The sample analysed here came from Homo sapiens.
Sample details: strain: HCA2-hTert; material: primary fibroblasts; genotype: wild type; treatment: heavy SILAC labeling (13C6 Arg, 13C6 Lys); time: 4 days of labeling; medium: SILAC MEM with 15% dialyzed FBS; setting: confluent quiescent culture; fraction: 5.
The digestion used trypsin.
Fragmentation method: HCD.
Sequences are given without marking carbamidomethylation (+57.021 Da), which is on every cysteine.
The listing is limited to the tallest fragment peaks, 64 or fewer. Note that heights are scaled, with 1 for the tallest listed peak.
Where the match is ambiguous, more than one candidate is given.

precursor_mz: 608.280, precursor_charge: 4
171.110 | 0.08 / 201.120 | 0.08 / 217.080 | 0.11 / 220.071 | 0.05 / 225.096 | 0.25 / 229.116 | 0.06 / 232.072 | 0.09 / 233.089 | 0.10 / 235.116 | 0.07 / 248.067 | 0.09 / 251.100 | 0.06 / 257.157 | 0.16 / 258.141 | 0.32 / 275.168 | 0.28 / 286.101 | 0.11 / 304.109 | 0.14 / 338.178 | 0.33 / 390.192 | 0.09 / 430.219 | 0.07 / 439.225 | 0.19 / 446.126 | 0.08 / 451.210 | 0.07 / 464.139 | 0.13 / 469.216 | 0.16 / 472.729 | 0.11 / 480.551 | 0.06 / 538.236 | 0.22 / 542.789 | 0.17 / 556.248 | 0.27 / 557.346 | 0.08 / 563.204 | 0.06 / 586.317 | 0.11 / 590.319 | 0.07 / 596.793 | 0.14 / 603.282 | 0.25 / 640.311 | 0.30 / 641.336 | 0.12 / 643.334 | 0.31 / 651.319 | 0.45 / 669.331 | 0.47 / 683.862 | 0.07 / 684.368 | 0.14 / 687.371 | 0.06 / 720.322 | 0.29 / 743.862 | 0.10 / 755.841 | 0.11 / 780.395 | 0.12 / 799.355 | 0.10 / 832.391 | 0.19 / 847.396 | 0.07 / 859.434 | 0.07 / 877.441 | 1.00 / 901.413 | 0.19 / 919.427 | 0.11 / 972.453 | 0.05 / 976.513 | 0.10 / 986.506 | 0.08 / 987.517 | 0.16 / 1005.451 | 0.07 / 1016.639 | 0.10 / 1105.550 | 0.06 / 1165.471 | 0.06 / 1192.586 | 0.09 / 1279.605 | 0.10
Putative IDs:
#1 SHLMSLYSACSSEVPHGPVDQK isolated at M+1: highly likely
Mods: only the fixed ones | Elemental formula: C103H161N29O35S2 | Protein: BAG family molecular chaperone regulator 2 (BAG2, O95816) | Protein positions: 133-154 | Taxon: Homo sapiens | Measured neutral mass: 2429.091 Da (M+1 peak) | Order not fixed by the main ion series: S1-H2, P18-V19, Q21-K22
Peak assignments: [(275.17, "y2+"), (390.19, "y3+"), (586.32, "y5+"), (643.33, "y6+"), (780.40, "y7+"), (877.44, "y8+"), (439.23, "y8++"), (976.51, "y9+"), (1105.55, "y10+"), (1192.59, "y11+"), (596.79, "y11++"), (1279.61, "y12+"), (640.31, "y12++"), (720.32, "y13++"), (480.55, "y13+++"), (755.84, "y14++"), (799.36, "y15++"), (225.10, "b2+"), (338.18, "b3+"), (469.22, "b4+"), (235.12, "b4++"), (556.25, "b5+"), (669.33, "b6+"), (832.39, "b7+"), (919.43, "b8+"), (257.16, "y2-H2O+"), (258.14, "y2-NH3+"), (859.43, "y8-H2O+"), (430.22, "y8-H2O++"), (451.21, "b4-H2O+"), (538.24, "b5-H2O+"), (651.32, "b6-H2O+"), (901.41, "b8-H2O+"), (972.45, "b9-H2O+"), (641.34, "a6+"), (201.12, "int SL"), (217.08, "int SE"), (220.07, "int CS-CO"), (229.12, "int EV"), (232.07, "int AC"), (233.09, "int YS-H2O"), (248.07, "int CS"), (251.10, "int YS"), (286.10, "int SSE-H2O"), (304.11, "int SSE"), (464.14, "int CSSE"), (603.28, "int PHGPVD")]